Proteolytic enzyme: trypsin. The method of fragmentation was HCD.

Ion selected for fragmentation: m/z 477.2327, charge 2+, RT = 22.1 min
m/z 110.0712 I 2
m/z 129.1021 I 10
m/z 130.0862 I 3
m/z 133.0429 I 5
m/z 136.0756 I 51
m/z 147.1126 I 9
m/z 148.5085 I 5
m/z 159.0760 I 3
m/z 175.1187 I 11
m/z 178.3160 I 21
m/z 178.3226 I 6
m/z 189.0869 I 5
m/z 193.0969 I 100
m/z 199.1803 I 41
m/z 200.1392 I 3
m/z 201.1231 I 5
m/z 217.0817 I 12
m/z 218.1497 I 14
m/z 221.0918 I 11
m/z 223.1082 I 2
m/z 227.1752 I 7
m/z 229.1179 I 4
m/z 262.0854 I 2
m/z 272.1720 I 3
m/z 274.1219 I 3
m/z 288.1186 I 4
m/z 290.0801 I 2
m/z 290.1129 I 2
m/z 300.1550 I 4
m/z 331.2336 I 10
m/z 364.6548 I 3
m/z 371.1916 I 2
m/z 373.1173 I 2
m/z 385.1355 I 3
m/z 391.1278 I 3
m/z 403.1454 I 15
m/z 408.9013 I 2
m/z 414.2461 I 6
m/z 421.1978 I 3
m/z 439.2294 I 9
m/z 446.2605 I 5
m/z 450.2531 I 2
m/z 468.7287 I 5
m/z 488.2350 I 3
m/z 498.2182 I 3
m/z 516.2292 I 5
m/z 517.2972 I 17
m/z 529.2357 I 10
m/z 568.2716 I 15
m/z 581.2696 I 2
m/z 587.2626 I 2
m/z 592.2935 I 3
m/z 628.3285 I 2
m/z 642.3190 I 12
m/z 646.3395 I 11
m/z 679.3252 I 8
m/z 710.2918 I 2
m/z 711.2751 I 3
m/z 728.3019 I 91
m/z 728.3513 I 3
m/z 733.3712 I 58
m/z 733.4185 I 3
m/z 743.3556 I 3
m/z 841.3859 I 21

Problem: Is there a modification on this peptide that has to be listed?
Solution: No modifications to list.

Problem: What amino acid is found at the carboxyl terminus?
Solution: Residue: lysine (K).

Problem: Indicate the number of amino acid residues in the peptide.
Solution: It contains 9 residues.

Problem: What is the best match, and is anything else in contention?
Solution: GYSEADIAK
Confidence in the match: 99%
Could also be: none

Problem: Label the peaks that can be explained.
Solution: [(129.1021, "y1-H2O"), (130.0862, "y1-NH3"), (136.0756, "Y immonium"), (147.1126, "y1"), (189.0869, "internal SE-CO"), (193.0969, "a2"), (200.1392, "y2-H2O"), (201.1231, "y2-NH3"), (217.0817, "internal SE"), (218.1497, "y2"), (221.0918, "b2"), (229.1179, "internal DI"), (288.1186, "internal SEA"), (290.1129, "b3-H2O"), (300.1550, "internal ADI"), (331.2336, "y3"), (371.1916, "internal ADIA"), (403.1454, "internal SEAD"), (446.2605, "y4"), (517.2972, "y5"), (628.3285, "y6-H2O"), (646.3395, "y6"), (733.3712, "y7")]
Further peaks fit a co-eluting peptide: IIC(+57.02)ETYR, charge 2, m/z 477.74; its peaks: y1 175.1187, b2 227.1752, y3 439.2294, y4 568.2716, y5 728.3019, y6 841.3859